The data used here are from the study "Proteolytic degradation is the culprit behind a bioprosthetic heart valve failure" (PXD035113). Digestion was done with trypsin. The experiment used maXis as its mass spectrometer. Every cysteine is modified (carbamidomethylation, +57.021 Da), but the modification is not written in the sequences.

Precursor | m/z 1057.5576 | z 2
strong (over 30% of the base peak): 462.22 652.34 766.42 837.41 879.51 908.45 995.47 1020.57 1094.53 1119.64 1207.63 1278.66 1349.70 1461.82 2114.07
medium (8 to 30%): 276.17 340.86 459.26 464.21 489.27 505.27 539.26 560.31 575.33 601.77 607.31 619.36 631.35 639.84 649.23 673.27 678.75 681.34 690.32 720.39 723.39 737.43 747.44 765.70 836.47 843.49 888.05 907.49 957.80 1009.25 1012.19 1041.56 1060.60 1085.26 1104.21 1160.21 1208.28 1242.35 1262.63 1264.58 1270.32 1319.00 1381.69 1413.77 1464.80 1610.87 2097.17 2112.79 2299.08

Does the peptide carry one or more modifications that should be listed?
No, there is none to report.

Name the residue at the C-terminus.
Lysine, K.

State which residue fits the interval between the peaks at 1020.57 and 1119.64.
The match is valine (V): gap 99.07, residue mass 99.07.

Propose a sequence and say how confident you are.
{"YILDFIAALVSAFDIGEEK": 0.99}

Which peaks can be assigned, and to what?
462.22: y4, 690.32: y6, 837.41: y7, 908.45: y8, 995.47: y9, 1094.53: y10, 1207.63: y11, 1278.66: y12, 639.84: y12^2, 1349.70: y13, 505.27: b4, 652.34: b5, 836.47: b7, 907.49: b8, 1020.57: b9, 1119.64: b10, 539.26: y10-NH3^2, 723.39: y14-NH3^2, 879.51: a8, 489.27: int. ILDF

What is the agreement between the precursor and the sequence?
Theoretical m/z 1057.5564; mass error +1.1 ppm.

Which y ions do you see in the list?
y4, y6, y7, y8, y9, y10, y11, y12 and y13.